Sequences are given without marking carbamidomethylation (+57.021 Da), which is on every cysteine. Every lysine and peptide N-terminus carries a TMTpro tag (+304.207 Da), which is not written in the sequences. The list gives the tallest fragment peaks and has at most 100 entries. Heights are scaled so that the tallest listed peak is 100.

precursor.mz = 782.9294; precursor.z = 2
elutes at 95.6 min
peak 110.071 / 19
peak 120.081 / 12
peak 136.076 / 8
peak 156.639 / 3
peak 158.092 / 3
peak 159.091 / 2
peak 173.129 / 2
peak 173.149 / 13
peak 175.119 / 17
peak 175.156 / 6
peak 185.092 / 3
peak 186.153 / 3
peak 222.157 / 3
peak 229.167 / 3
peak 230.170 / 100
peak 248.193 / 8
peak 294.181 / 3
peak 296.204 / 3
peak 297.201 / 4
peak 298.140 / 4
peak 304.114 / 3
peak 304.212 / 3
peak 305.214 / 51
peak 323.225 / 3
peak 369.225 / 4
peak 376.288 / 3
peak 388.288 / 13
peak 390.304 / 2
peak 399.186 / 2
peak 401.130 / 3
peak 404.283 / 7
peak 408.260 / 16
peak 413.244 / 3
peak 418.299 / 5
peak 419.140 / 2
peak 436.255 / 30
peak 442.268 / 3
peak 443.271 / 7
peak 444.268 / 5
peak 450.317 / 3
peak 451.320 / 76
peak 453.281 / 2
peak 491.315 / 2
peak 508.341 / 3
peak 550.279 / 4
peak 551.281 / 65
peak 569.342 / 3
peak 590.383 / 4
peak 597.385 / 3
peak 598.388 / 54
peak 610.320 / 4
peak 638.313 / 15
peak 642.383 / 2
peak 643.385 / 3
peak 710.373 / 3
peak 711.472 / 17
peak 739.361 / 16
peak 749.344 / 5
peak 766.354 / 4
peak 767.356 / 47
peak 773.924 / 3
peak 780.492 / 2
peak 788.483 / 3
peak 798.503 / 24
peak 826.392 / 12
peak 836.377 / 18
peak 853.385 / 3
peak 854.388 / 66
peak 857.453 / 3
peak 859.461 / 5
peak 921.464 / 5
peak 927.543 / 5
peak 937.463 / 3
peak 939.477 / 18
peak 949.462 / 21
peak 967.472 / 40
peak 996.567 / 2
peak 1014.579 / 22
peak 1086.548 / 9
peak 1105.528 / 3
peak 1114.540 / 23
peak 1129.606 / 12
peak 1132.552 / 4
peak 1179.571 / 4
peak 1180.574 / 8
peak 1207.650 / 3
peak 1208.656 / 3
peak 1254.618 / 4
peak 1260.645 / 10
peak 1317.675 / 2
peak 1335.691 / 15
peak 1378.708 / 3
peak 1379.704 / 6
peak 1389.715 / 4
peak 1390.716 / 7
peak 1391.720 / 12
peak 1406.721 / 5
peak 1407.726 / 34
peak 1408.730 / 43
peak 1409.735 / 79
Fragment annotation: immonium F 120.08, int. SES 304.11, tag ion 305.21, a1 408.26, int. DSES 419.14, b1 436.26, y1 451.32, b2 551.28, y2 598.39, a3 610.32, b3 638.31, y3 711.47, a4 739.36, b4-H2O 749.34, b4 767.36, p-H2O^2+ 773.92, y4-H2O 780.49, y4 798.50, a5 826.39, b5-H2O 836.38, b5 854.39, y5 927.54, a6 939.48, b6-H2O 949.46, b6 967.47, y6-H2O 996.57, y6 1014.58, a7 1086.55, b7 1114.54, y7 1129.61
Top hit: MDSESLFK
Confidence in the match: almost certain, 99%
Mods: only the fixed ones; Elemental formula: C57[13C]14H115N11[15N]4O21S; Error: -1.4 ppm; Matched intensity: 54%; Cleavages seen: 7 of 7; Observed mass: 1563.844 Da

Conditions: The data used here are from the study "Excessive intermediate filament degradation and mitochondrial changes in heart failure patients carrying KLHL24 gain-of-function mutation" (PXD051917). The biological source of the sample is Homo sapiens. Proteins were subjected to digestion with trypsin. Measured on Orbitrap Exploris 480 (HCD).